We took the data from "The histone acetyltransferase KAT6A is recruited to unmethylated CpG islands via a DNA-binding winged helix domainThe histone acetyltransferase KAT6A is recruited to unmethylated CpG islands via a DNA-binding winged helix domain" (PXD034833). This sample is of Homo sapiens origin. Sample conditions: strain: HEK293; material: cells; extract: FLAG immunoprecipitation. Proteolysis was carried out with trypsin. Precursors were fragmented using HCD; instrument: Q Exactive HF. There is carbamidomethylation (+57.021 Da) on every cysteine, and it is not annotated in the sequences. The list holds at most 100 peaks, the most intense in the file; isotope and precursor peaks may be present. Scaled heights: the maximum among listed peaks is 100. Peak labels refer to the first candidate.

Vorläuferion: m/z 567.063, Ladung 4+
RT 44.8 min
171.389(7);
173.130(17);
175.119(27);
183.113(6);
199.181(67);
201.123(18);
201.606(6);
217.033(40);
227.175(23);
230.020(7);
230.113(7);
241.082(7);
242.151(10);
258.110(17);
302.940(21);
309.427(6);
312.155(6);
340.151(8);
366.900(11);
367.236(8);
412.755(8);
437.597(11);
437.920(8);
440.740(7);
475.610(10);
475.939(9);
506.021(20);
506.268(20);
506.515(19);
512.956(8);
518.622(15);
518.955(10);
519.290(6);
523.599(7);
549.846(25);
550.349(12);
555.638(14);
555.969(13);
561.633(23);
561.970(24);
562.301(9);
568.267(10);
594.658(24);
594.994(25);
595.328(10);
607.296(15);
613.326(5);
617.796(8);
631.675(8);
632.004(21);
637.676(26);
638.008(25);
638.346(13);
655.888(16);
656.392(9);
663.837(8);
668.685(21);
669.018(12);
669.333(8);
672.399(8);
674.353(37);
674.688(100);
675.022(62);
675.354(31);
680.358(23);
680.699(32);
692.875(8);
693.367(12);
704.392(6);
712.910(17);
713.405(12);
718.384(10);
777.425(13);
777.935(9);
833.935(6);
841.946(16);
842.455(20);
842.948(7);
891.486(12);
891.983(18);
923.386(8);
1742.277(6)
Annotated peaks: 175.119: y(1), 199.181: a(2), 227.175: b(2), 366.900: y(9)^3, 367.236: y(9)^3 isotope, 437.597: y(11)^3, 475.610: y(12)^3, 518.622: y(13)^3, 518.955: y(13)^3 isotope, 519.290: y(13)^3 2nd isotope, 549.846: y(9)^2, 550.349: y(9)^2 isotope, 561.633: y(14)^3, 561.970: y(14)^3 isotope, 562.301: y(14)^3 2nd isotope, 594.658: y(15)^3, 594.994: y(15)^3 isotope, 595.328: y(15)^3 2nd isotope, 637.676: y(16)^3, 638.008: y(16)^3 isotope, 638.346: y(16)^3 2nd isotope, 655.888: y(11)^2, 656.392: y(11)^2 isotope, 680.358: y(17)^3, 704.392: y(12)-NH3^2, 712.910: y(12)^2, 777.425: y(13)^2, 841.946: y(14)^2, 891.486: y(15)^2, 891.983: y(15)^2 isotope
Leading candidate: IIQEVEENPDLRKGEIARR
Chance of being right: 99%
Mods: none | Molecular formula: C96H165N31O32 | Monoisotopic mass: 2264.2237 Da | Bond coverage: 9 of 18 | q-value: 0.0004 | Measured neutral mass: 2264.223 Da